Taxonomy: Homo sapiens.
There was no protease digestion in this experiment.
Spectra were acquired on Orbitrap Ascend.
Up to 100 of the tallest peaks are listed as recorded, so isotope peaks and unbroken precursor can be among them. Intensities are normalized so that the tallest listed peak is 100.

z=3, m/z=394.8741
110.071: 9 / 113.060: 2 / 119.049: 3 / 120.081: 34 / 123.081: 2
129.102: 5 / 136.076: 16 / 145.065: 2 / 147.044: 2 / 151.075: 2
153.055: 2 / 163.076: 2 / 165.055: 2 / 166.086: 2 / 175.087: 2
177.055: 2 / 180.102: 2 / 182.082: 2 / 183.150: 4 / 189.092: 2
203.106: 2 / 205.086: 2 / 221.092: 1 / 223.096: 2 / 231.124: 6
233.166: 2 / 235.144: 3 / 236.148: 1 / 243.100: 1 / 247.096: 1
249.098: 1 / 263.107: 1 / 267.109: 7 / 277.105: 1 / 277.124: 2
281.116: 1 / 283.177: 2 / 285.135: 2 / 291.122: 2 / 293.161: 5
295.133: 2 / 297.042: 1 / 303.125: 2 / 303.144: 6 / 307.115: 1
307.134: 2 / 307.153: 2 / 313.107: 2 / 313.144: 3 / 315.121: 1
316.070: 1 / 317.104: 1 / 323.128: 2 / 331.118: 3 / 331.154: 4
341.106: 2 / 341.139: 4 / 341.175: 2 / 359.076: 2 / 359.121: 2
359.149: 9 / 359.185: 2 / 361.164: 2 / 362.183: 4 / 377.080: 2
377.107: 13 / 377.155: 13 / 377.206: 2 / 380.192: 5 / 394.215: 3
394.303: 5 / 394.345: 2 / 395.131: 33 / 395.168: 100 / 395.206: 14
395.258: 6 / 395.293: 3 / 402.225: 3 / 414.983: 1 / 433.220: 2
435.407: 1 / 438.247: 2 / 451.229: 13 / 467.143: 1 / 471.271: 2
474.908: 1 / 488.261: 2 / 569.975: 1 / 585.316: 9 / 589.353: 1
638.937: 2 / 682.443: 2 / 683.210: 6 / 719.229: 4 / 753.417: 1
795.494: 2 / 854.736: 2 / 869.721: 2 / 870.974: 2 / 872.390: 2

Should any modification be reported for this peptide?
The answer is no.

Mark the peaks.
imm. H: 110.071
imm. F: 120.081
y1+: 166.086
b2-H2O+: 249.098
b2+: 267.109
int. PGK: 283.177
y2-H2O+: 285.135
y5++: 293.161
y2+: 303.144
b3-H2O+: 362.183
b3+: 380.192
b4-H2O+: 433.220
b4+: 451.229
y4+: 488.261
y5+: 585.316

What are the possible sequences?
HEIAFPGKHF
P(correct): 99%